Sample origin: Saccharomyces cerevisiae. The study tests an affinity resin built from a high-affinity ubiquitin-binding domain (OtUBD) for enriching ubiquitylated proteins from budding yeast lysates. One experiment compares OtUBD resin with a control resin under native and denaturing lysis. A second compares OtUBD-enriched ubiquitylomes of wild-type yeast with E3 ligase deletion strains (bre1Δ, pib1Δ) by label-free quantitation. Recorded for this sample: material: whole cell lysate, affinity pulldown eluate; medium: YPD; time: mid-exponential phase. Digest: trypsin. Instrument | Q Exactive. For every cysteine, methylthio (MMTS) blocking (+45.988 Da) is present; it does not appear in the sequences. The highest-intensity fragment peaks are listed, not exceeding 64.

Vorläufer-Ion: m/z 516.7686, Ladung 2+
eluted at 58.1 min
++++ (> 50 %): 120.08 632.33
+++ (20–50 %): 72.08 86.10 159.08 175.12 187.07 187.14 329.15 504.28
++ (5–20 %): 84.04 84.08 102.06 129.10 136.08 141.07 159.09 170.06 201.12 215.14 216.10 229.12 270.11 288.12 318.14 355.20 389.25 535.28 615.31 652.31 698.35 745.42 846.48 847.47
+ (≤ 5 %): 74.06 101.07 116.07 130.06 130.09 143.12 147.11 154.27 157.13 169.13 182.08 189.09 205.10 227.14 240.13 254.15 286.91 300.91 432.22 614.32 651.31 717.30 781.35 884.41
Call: GETLQDTIR 0.99
Molecular formula: C42H73N13O17
Calculated mass: 1031.5247 Da
Mass error: -2.0 ppm
Matched intensity: 49%
Bond coverage: 6 of 8
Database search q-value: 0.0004
From protein: Multifunctional protein URA2 (URA2, P07259)
Measured neutral mass: 1031.523 Da
Order not shown by the fragments: G1-E2, T7-I8
Peak identities: [(175.12, "y1"), (389.25, "y3"), (504.28, "y4"), (632.33, "y5"), (745.42, "y6"), (846.48, "y7"), (187.07, "b2"), (288.12, "b3"), (614.32, "y5-18"), (615.31, "y5-17"), (270.11, "b3-18"), (159.08, "a2"), (187.14, "int. TL-28"), (215.14, "int. TL"), (74.06, "T immonium"), (84.04, "E-18 immonium"), (86.10, "L/I immonium"), (101.07, "Q immonium"), (102.06, "E immonium")]